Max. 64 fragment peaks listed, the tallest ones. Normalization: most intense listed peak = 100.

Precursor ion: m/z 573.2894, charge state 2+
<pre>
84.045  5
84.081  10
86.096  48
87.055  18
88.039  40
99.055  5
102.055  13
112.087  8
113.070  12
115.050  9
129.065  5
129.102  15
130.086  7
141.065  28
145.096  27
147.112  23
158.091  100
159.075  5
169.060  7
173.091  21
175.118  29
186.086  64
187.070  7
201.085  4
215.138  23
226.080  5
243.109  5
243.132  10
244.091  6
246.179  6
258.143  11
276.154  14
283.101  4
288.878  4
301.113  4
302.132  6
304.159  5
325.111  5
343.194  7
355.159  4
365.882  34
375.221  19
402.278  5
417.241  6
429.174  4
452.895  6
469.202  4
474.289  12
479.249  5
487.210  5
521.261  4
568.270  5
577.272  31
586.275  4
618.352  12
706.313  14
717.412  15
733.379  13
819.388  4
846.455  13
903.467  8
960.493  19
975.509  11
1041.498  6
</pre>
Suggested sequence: NAGGEGSVVVEK
Chance of being right: 99%
Alternatives: none
Calculated mass: 1144.5724 Da; Share of listed intensity explained: 46%; Backbone bonds with an ion: 8 of 11; From protein: Chaperonin GroEL (groEL, A0A0K2G9S5); Organism: Nitrospira moscoviensis; Precursor neutral mass: 1144.564 Da; Specificity: one end was not made by the enzyme; Order not fixed by the main ion series: N1-A2, G6-V8
Annotated peaks:
- imm E-H2O, 84.045
- imm K-NH3, 84.081
- a1, 87.055
- imm E, 102.055
- y1-H2O, 129.102
- y1-NH3, 130.086
- y1, 147.112
- a2, 158.091
- b2-NH3, 169.060
- b2, 186.086
- b3-NH3, 226.080
- b3, 243.109
- int(GGE), 244.091
- y2-H2O, 258.143
- y2, 276.154
- b4-NH3, 283.101
- int(GGEG), 301.113
- int(GSVV), 343.194
- y3, 375.221
- b5, 429.174
- y4, 474.289
- y7, 717.412
- y8, 846.455
- y9, 903.467
- y10, 960.493

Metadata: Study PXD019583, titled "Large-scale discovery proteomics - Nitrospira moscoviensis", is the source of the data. The sample was prepared from Nitrospira moscoviensis. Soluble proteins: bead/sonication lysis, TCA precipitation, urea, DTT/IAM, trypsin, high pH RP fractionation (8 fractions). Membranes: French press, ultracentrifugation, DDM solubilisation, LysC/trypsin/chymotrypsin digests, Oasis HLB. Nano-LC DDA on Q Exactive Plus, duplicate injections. Protease for the digest: trypsin.